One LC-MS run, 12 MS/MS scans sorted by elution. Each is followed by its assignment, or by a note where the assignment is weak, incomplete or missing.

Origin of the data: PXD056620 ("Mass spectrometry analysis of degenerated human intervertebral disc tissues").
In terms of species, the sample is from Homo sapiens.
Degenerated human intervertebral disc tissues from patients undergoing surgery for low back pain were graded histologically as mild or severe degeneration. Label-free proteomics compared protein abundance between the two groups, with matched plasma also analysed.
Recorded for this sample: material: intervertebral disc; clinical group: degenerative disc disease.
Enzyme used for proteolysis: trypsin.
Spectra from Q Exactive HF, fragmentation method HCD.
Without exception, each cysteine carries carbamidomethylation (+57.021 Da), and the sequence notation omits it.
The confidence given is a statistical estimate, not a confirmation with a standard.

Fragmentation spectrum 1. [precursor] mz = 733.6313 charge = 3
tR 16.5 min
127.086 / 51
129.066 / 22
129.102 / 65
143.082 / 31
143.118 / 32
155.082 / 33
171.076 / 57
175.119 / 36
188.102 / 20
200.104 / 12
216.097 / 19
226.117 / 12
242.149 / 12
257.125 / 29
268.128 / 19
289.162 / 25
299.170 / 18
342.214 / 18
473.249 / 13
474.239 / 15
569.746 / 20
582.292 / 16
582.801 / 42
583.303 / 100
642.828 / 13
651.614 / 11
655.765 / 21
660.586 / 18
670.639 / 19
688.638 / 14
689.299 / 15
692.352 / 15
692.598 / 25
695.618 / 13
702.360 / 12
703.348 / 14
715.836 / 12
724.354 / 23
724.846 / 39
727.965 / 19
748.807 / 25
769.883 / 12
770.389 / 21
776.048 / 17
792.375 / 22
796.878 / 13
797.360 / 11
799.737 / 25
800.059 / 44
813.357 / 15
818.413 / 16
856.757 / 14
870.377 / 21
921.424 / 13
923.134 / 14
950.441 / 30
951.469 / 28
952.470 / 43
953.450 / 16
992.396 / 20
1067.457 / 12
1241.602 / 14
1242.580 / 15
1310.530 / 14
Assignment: NTDEDKWGDACDNCRSQK (90%)
Mods: only the fixed ones
Cleavages seen: 8 of 17
Observed mass: 2197.872 Da
Matched peaks: y1-H2O 129.102, a2 188.102, b2 216.097, y9++ 569.746, y11++ 655.765, y17+++ 695.618, p-NH3+++ 727.965, y12++ 748.807, y6 792.375, y14++ 870.377, y16++ 992.396, y8 1067.457, y11 1310.530

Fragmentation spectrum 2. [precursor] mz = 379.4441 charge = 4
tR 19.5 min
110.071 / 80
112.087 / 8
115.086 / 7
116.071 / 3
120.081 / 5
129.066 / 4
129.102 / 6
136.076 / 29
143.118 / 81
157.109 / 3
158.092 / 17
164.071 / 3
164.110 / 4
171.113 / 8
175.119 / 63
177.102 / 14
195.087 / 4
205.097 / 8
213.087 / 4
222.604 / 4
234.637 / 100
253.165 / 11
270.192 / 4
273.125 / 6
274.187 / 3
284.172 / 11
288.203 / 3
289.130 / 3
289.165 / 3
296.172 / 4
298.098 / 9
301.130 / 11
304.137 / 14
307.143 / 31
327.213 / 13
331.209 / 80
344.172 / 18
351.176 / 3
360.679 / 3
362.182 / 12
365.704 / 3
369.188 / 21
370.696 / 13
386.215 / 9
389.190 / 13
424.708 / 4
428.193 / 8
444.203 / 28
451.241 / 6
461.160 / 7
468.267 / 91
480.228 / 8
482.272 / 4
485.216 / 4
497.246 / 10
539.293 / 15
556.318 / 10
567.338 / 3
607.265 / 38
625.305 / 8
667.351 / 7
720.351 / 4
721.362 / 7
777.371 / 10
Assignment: GLRPDQAGIYHCK (99%)
Mods: only the fixed ones
Cleavages seen: 9 of 12
Observed mass: 1513.747 Da
Matched peaks: imm. H 110.071, imm. R-NH3 112.087, y1-H2O 129.102, imm. Y 136.076, a2 143.118, b3++ 164.110, b2 171.113, y3++ 222.604, y4++ 304.137, y2 307.143, b3 327.213, y5++ 360.679, int RPD 369.188, y6++ 389.190, y7++ 424.708, y3 444.203, int YHC 461.160, y8-NH3++ 480.228, int LRPD 482.272, int RPDQ 497.246, b5 539.293, y4 607.265, b6 667.351, y5 720.351, b7-NH3 721.362, y6 777.371

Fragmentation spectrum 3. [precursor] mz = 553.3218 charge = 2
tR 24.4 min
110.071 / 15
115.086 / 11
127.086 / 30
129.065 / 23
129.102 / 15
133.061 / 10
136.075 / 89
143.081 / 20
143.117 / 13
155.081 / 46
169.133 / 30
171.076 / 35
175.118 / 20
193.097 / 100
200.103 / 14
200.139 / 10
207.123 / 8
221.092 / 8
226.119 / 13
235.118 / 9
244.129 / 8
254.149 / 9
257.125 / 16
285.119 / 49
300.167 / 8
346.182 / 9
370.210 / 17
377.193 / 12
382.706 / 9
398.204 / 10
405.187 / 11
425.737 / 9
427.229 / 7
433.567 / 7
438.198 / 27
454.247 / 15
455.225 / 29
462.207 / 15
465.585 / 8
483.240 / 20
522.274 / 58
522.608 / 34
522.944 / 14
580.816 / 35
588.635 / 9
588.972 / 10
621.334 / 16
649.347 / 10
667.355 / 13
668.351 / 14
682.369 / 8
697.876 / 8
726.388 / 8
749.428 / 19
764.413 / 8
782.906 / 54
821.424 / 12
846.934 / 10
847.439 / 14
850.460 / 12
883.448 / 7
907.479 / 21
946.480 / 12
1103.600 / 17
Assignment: AATIKAEFVR (90%)
Mods: none
Cleavages seen: 5 of 9
Observed mass: 1104.629 Da
Matched peaks: a2 115.086, b2 143.081, y1 175.118, b3-H2O 226.119, b3 244.129, y5 621.334, y6 749.428

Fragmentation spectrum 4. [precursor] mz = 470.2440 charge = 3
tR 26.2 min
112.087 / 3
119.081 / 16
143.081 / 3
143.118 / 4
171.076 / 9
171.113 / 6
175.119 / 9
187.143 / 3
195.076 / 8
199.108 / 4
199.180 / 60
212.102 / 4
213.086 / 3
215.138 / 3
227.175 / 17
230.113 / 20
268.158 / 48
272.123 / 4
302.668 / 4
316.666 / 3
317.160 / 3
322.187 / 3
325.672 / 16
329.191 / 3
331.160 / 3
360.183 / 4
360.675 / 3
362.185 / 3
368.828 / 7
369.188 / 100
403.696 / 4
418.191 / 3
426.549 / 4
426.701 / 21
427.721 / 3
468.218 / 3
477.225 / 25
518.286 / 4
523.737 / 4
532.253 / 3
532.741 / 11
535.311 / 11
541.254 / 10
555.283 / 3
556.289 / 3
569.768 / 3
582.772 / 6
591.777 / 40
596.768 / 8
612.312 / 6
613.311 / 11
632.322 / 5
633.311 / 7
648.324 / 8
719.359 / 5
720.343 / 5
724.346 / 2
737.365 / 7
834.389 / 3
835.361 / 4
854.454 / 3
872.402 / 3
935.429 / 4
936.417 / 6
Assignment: LLTQTDSDGRFR (99%)
Mods: none
Cleavages seen: 10 of 11
Observed mass: 1407.710 Da
Matched peaks: imm. R-NH3 112.087, y1 175.119, int LT-CO 187.143, a2 199.180, int TQ-H2O 212.102, int LT 215.138, b2 227.175, int TQ 230.113, y4++ 268.158, y5-H2O++ 316.666, y5-NH3++ 317.160, y2 322.187, y5++ 325.672, int TQT 331.160, y6-H2O++ 360.183, y6-NH3++ 360.675, y6++ 369.188, y7-NH3++ 418.191, y7++ 426.701, y8-H2O++ 468.218, y8++ 477.225, y4-NH3 518.286, y9-H2O++ 532.253, y9-NH3++ 532.741, y4 535.311, y9++ 541.254, y10-H2O++ 582.772, y10++ 591.777, y5-H2O 632.322, y5-NH3 633.311, y11++ 648.324, y6-H2O 719.359, y6-NH3 720.343, y6 737.365, y7-H2O 834.389, y7-NH3 835.361, y8-H2O 935.429, y8-NH3 936.417

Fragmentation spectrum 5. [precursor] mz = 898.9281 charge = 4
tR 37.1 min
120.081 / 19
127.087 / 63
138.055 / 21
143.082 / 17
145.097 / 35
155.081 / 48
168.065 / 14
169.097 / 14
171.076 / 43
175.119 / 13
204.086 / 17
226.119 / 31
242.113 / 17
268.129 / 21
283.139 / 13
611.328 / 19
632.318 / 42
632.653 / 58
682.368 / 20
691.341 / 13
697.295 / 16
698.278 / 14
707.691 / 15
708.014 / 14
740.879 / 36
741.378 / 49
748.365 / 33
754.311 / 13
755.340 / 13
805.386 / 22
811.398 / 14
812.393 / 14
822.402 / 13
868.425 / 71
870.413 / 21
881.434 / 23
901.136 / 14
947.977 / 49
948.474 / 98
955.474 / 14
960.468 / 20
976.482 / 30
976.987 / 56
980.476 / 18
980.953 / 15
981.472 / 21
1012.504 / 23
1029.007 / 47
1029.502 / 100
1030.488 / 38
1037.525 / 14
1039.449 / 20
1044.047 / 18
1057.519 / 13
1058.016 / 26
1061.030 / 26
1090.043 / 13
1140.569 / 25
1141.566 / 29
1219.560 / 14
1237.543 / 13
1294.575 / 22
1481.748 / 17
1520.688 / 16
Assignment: unassigned
Observed mass: 3591.683 Da

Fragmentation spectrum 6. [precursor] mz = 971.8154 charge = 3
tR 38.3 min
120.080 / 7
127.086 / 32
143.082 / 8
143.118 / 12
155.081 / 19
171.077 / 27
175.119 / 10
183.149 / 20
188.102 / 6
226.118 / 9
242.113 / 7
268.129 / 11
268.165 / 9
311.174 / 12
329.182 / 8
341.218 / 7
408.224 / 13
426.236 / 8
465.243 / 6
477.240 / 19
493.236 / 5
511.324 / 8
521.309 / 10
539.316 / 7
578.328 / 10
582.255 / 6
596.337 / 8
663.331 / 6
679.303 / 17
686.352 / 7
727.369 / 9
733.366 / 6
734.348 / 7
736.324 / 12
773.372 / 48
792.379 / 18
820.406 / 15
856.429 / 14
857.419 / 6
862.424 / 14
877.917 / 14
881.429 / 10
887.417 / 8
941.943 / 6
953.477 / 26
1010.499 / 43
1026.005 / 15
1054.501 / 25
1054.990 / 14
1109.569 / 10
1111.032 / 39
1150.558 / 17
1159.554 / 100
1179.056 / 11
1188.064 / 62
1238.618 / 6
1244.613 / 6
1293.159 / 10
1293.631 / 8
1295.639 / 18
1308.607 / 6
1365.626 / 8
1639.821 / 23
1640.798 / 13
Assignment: unknown
Observed mass: 2912.424 Da

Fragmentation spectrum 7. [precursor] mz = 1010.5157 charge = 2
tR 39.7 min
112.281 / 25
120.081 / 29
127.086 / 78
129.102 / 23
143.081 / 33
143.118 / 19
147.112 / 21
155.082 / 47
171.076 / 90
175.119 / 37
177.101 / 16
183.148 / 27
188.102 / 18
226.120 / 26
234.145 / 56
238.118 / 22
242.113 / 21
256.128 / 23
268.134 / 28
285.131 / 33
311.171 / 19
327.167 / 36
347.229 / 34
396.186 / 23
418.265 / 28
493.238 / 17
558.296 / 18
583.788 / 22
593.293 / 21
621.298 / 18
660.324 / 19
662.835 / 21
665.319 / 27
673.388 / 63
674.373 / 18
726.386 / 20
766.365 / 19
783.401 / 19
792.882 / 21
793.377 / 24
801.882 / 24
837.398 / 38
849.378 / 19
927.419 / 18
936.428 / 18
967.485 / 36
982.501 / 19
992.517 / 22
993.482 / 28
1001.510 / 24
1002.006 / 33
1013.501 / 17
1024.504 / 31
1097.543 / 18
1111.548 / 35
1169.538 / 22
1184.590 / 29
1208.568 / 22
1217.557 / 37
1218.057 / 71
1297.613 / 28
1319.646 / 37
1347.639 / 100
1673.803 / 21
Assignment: FHVDRNQLSSYPSAALSK (98%)
Mods: none
Cleavages seen: 9 of 17
Observed mass: 2019.017 Da
Matched peaks: imm. F 120.081, y1-H2O 129.102, y1 147.112, y2 234.145, int PSA-H2O 238.118, int PSA 256.128, b2 285.131, int PSAA 327.167, y3 347.229, y4 418.265, b10-H2O++ 583.788, b11-H2O++ 665.319, y7 673.388, b13++ 766.365, b14-H2O++ 792.882, b14-NH3++ 793.377, b14++ 801.882, b15++ 837.398, b8-H2O 992.517, b8-NH3 993.482, p-H2O++ 1001.510, p-NH3++ 1002.006, b9 1097.543, b10 1184.590, a11 1319.646, b11 1347.639, b15 1673.803

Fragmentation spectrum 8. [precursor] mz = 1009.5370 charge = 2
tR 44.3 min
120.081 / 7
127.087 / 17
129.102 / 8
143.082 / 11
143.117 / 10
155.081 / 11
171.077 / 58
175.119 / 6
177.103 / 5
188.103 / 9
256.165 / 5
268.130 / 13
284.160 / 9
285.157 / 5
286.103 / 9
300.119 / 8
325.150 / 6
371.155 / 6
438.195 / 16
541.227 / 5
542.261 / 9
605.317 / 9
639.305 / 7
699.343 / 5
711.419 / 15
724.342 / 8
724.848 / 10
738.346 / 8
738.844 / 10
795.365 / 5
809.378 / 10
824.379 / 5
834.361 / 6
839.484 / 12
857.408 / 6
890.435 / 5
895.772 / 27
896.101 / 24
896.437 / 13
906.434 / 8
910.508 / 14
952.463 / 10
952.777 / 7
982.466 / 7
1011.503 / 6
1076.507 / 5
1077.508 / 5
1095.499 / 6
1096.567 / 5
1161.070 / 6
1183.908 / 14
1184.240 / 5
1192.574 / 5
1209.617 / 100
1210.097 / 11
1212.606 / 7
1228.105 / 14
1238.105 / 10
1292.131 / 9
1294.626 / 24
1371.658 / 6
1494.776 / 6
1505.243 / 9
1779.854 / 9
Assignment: no confident match
Observed mass: 2017.059 Da

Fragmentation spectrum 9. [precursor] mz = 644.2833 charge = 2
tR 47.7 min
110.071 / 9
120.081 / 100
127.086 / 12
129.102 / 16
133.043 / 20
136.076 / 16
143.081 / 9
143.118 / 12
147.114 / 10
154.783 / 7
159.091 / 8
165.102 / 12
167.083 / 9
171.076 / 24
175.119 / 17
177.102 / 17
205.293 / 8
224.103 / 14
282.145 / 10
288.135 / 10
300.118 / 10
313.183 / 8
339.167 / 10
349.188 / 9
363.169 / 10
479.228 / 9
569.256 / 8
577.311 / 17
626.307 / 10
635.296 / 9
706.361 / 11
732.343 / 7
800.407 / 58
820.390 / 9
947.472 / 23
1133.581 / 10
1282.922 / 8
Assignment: no confident match
Observed mass: 1286.552 Da

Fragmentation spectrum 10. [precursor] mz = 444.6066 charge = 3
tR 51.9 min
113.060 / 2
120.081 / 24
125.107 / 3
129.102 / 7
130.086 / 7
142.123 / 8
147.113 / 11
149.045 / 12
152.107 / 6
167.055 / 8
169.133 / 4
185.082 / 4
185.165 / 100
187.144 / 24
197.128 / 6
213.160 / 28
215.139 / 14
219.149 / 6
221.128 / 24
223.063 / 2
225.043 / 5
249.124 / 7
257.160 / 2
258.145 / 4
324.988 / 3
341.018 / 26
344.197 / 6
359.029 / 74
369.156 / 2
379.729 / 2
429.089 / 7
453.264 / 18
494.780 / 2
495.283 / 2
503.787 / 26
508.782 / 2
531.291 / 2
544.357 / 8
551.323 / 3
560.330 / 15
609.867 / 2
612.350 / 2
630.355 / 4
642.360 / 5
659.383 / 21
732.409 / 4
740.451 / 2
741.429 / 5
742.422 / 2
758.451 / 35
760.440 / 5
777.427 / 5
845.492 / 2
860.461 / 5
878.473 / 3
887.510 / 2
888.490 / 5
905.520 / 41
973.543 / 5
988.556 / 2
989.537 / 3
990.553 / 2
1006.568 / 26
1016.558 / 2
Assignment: LVLTFVDRLQK (99%)
Mods: none
Cleavages seen: 8 of 10
Observed mass: 1330.798 Da
Matched peaks: imm. F 120.081, y1-H2O 129.102, y1-NH3 130.086, y1 147.113, a2 185.165, int LT-CO 187.144, int LT-H2O 197.128, b2 213.160, int LT 215.139, int TF-CO 221.128, int TF 249.124, y2-H2O 257.160, y2-NH3 258.145, y6++ 379.729, y7++ 453.264, y8-H2O++ 494.780, y8-H2O++ M+1 495.283, y8++ 503.787, y4 544.357, y9-H2O++ 551.323, y9++ 560.330, y10++ 609.867, y5-NH3 642.360, y5 659.383, y6-NH3 741.429, y6 758.451, y7-H2O 887.510, y7-NH3 888.490, y7 905.520, y8-H2O 988.556, y8-NH3 989.537, y8 1006.568

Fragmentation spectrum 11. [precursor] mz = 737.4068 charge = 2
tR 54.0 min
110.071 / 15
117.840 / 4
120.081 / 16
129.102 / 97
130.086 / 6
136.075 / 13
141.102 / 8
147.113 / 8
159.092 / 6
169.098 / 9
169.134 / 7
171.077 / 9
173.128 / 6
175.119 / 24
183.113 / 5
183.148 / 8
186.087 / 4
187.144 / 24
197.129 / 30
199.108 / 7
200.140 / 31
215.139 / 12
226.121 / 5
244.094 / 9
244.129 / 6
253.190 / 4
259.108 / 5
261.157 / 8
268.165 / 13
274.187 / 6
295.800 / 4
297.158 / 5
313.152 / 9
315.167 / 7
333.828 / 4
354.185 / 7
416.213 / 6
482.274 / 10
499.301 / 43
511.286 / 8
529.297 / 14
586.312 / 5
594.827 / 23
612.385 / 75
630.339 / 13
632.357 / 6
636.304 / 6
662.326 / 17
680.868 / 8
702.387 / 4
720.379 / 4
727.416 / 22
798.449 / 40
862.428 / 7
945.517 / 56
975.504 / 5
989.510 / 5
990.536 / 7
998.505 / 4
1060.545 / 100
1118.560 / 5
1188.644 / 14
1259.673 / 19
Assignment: LTAKDFADIPNLR (99%)
Mods: none
Cleavages seen: 10 of 12
Observed mass: 1472.799 Da
Matched peaks: imm. F 120.081, y1 175.119, a2 187.144, b2-H2O 197.129, int AK 200.140, b2 215.139, int KD 244.129, b3-H2O 268.165, int AKD 315.167, int TAKD 416.213, y4-NH3 482.274, y4 499.301, b5-H2O 511.286, b5 529.297, y10-NH3++ 586.312, y10++ 594.827, y5 612.385, y11++ 630.339, y12++ 680.868, y6 727.416, y7 798.449, b8 862.428, y8 945.517, b9 975.504, y9 1060.545, y10 1188.644, y11 1259.673

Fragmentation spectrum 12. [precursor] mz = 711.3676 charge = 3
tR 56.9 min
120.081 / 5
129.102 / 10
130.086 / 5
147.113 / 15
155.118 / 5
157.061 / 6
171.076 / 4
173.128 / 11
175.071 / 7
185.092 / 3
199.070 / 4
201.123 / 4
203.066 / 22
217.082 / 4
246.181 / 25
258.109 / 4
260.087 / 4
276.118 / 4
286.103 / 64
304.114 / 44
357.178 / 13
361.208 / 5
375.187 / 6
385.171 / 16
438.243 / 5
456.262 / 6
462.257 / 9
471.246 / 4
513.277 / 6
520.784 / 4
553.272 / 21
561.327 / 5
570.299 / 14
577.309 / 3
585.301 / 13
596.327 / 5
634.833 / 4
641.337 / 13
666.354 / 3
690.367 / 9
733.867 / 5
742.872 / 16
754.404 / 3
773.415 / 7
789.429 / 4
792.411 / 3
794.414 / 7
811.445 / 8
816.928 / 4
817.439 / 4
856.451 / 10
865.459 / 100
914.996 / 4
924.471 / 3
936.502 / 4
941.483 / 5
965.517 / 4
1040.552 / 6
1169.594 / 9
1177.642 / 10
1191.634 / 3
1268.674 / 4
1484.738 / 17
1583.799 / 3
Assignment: SDTVPSPRDLQFVEVTDVK (99%)
Mods: none
Cleavages seen: 14 of 18
Observed mass: 2131.081 Da
Matched peaks: imm. F 120.081, y1-H2O 129.102, y1-NH3 130.086, y1 147.113, int TV-CO 173.128, a2 175.071, int PS 185.092, int DT-H2O 199.070, int TV 201.123, b2 203.066, int DT 217.082, y2 246.181, a3 276.118, b3-H2O 286.103, b3 304.114, int DLQ 357.178, y3 361.208, b4-H2O 385.171, int PSPR 438.243, y4 462.257, int RDLQ 513.277, int PSPRD 553.272, y5 561.327, int PSPRDL 666.354, y6 690.367, y13++ 773.415, y7 789.429, y14++ 816.928, y15-H2O++ 856.451, y15++ 865.459, y16++ 914.996, y8 936.502, y17++ 965.517, y10 1177.642